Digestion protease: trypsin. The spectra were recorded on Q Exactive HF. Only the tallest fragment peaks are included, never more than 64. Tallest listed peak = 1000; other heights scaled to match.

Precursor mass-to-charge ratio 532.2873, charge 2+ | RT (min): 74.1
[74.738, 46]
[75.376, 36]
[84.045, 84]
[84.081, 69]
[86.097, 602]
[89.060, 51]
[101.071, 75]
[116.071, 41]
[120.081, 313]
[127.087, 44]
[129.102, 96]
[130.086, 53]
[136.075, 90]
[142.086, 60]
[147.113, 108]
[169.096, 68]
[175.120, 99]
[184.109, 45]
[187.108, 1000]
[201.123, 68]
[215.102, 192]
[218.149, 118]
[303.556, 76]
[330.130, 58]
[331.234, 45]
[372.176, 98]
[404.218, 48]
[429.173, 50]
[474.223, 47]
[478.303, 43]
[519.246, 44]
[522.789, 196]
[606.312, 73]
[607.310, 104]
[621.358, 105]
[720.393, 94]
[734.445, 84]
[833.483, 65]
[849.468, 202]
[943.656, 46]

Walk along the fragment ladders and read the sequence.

The precursor has m/z 532.2873 and charge 2+, which gives a neutral mass of 1062.560 Da.

y ladder, read from the C-terminal end, beginning with water plus a proton (19.018):
y1 147.113: +128.095 = K
y2 218.149: +71.036 = A
y3 331.234: +113.085 = L/I
y4 478.303: +147.069 = F
y5 621.358: +143.055 = E(+14.02)
y6 734.445: +113.087 = L/I
y7 849.468: +115.023 = D
From the last y ion to the intact peptide (MH+): 214.10 = possibly D + V (order not shown)

Series: b; read from: N-terminus; start: a proton (1.007):
b2 215.102: +214.095 = possibly D + V (order not shown)
b3 330.130: +115.028 = D

These singly charged ions give only part of the sequence: <gap 214.095>DLE(+14.02)FLAK. Read L as L or I.

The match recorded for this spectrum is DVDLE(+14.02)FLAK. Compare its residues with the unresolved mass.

- DV: calculated 214.095, observed 214.095
Whole peptide: calculated 1062.560 Da, measured 1062.560.

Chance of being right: 0.90
Peak annotations: 84.08 = imm K-17, 86.10 = imm L/I, 120.08 = imm F, 129.10 = y1-18, 130.09 = y1-17, 147.11 = y1, 187.11 = a2, 201.12 = y2-17, 215.10 = b2, 218.15 = y2, 330.13 = b3, 331.23 = y3, 372.18 = internal DLE(+14.02), 404.22 = internal LE(+14.02)F, 478.30 = y4, 519.25 = internal DLE(+14.02)F, 621.36 = y5, 734.45 = y6, 849.47 = y7